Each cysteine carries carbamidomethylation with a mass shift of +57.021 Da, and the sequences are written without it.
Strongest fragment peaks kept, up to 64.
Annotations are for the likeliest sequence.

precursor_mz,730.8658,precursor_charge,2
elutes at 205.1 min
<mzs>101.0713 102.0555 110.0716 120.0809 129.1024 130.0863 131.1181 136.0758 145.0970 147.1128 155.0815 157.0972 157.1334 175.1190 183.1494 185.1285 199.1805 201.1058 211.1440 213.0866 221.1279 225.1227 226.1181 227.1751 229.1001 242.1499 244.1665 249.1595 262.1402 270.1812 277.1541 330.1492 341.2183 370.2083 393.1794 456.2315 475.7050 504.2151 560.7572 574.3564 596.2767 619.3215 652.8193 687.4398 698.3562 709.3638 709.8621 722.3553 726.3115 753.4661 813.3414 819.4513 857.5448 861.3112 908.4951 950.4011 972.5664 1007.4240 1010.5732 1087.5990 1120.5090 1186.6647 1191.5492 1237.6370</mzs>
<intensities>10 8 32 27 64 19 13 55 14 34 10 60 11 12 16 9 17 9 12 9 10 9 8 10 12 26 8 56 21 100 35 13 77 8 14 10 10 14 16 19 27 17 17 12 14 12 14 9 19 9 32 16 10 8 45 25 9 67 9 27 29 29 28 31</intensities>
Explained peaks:
  270.1812 b2
  341.2183 b3
  1007.4240 y9
  129.1024 a1
  157.0972 b1
  147.1128 y1
  813.3414 y7
  110.0716 immonium H
  1120.5090 y10
  1191.5492 y11
  120.0809 immonium F
  596.2767 y11^2
  242.1499 ALG internal
  950.4011 y8
  262.1402 y2
  130.0863 y1-NH3
  726.3115 y6
  652.8193 y12^2
  560.7572 y10^2
  393.1794 y3
  504.2151 y9^2
  157.1334 IA-CO internal
  475.7050 y8^2
  722.3553 precursor-NH3^2
  185.1285 IA internal
  102.0555 immonium E
Match: [Carbamyl]-IIALGHSGFEMDK
Estimated confidence: near certain, 99%
Calculated monoisotopic mass: 1459.7130 Da
Matched intensity: 56%
Cleavages seen: 10 of 12
Measured neutral mass: 1459.717 Da

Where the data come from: The sample was sourced from Homo sapiens. Sample conditions: material: cell line; strain: KURAMOCHI. Digestion was done with trypsin. The method of fragmentation was HCD.